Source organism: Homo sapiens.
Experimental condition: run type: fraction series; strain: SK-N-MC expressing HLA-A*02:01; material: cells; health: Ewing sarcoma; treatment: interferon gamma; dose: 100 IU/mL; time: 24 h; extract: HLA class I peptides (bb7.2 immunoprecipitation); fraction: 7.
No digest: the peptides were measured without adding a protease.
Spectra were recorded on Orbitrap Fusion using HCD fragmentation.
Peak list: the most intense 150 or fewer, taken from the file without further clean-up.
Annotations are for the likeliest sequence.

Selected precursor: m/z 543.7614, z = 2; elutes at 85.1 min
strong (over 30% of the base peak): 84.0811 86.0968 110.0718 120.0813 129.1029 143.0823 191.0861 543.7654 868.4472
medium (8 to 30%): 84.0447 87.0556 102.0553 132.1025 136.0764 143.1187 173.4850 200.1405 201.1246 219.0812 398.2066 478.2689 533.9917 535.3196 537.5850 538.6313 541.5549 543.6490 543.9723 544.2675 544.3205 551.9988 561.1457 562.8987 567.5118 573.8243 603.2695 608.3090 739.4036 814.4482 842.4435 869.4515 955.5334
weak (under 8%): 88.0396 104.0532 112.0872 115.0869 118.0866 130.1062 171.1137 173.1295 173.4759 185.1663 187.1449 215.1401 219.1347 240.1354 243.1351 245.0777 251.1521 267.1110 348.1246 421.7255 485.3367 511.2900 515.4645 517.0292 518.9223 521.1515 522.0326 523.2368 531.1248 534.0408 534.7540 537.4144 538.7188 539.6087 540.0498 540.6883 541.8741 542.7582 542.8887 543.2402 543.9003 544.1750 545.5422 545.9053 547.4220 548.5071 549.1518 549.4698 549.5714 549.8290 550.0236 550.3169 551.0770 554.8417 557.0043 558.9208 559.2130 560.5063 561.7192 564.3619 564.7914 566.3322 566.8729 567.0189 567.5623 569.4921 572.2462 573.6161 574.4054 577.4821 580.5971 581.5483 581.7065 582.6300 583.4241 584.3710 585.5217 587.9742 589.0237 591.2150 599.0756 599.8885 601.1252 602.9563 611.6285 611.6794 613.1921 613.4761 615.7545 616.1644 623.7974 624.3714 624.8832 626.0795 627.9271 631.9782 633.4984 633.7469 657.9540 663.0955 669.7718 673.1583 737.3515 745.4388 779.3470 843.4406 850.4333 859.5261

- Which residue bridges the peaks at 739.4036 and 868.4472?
  A difference of 129.0436 is observed; it matches glutamate (E), residue mass 129.0426.

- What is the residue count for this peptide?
  The peptide has 9 residues.

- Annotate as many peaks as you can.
  84.0447 immonium E-H2O, 86.0968 immonium L/I, 88.0396 immonium D, 102.0553 immonium E, 104.0532 immonium M, 110.0718 immonium H, 132.1025 y1+, 191.0861 a2+, 219.0812 b2+, 348.1246 b3+, 534.7540 precursor-H2O++, 543.7654 precursor++, 624.3714 y5+, 739.4036 y6+, 850.4333 y7-H2O+, 868.4472 y7+, 869.4515 y7+ isotope

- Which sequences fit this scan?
  SMEDHLEIL (90%) / SMEDLHEIL (5%)
The order of two neighbouring residues is in doubt.

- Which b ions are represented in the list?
  b2 and b3.

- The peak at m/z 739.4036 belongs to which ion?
  That peak, m/z 739.4036, is y6+: the last 6 residues (DHLEIL), charge 1+.

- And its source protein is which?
  DNA polymerase delta subunit 2 (POLD2, P49005), residues 357 to 365.

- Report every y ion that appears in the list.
  y1, y5, y6 and y7.